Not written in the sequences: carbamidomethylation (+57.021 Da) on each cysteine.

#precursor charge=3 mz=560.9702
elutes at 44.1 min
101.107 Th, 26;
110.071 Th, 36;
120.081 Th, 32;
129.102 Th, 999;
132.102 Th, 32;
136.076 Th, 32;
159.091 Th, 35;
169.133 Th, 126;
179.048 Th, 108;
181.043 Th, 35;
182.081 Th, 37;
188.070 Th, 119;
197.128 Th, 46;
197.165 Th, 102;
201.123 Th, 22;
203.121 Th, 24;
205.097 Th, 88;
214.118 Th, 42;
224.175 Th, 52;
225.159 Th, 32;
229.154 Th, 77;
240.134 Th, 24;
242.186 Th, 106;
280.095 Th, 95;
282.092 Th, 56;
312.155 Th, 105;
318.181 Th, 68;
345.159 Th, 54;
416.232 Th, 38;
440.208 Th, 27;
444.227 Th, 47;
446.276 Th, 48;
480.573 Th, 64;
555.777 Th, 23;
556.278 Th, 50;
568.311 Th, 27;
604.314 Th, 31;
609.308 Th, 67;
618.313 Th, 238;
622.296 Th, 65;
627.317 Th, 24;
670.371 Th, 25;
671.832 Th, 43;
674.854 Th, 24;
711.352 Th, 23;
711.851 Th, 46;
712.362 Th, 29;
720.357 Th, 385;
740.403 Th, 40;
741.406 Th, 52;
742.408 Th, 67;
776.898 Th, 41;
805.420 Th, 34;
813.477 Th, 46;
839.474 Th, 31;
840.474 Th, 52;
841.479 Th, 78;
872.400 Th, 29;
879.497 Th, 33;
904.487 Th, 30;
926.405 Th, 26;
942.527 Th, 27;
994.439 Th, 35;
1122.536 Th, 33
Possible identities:
1) KLPVDQKCEHKLW (confidence 0.90)
Modifications: only the fixed ones
Calculated monoisotopic mass: 1679.8817 Da
Mass error: +4.2 ppm
From protein: Cytoskeleton-associated protein 5 (CKAP5, Q14008)
Organism: Homo sapiens
Precursor neutral mass: 1679.889 Da
Residues whose order the peaks leave open: D5-K7, C8-H10
Peak labels:
ion	m/z
a1	101.11
Imm-H	110.07
Imm-W	159.09
y1	205.10
b2-H2O	224.18
b2-NH3	225.16
b2	242.19
int PVD	312.16
y2	318.18
y3	446.28
y11+++	480.57
y8-H2O++	555.78
int PVDQK	568.31
b10-H2O++	609.31
b10++	618.31
y9++	622.30
y10++	671.83
y11-H2O++	711.35
y11-NH3++	711.85
y11++	720.36
y12++	776.90
y6	872.40

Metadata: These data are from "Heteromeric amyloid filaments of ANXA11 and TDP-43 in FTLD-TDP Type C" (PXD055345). The material is from Homo sapiens. The peptides come from proteins digested with chymotrypsin. These are HCD spectra acquired on Q Exactive Plus.